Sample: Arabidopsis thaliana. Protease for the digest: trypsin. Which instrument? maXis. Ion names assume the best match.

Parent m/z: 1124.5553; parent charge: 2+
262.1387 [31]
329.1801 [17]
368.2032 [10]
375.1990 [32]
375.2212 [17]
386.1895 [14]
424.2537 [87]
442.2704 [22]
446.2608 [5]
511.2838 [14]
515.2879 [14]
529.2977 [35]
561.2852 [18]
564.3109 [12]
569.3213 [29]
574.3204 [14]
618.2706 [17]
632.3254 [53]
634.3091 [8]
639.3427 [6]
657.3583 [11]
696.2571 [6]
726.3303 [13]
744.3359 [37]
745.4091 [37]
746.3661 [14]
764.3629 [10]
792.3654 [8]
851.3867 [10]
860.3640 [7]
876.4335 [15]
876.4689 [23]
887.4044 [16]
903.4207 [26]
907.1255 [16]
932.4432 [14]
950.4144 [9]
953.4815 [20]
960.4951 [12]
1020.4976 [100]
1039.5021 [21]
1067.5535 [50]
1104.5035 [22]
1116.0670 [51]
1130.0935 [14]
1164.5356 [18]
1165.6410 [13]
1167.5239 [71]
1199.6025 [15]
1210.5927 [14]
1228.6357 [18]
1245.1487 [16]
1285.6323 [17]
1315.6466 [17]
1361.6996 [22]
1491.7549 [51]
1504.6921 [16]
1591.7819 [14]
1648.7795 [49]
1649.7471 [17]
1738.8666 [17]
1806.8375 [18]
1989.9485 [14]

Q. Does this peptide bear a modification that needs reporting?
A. The answer is yes: deamidation on N9.

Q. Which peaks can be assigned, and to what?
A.
- y2, 262.14
- b4, 329.18
- y3, 375.22
- b5-H2O, 424.25
- b5, 442.27
- y4, 446.26
- b6-H2O, 511.28
- b6, 529.30
- y5, 561.29
- y6, 632.33
- b8-H2O, 639.34
- b8, 657.36
- y7, 745.41
- y17-H2O^2, 851.39
- y8, 876.43
- b10, 887.40
- y10, 1020.50
- y21^2, 1039.50
- b13-H2O, 1210.59
- b14, 1285.63
- y13, 1361.70
- y15, 1591.78
- y16, 1648.78
- y18, 1806.84
- y20-NH3, 1989.95

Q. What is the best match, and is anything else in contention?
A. AVASISAGN(deam)DDLIGSMIADAIDK
Certainty: 95%

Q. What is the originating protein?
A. Chaperonin 60 subunit alpha 1, chloroplastic (CPN60A1, P21238), residues 190 to 212; it is shared, with other genes numbering 1.

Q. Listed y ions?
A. y2, y3, y4, y5, y6, y7, y8, y10, y13, y15, y16, y18 and y21.

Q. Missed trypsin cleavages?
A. The peptide contains none.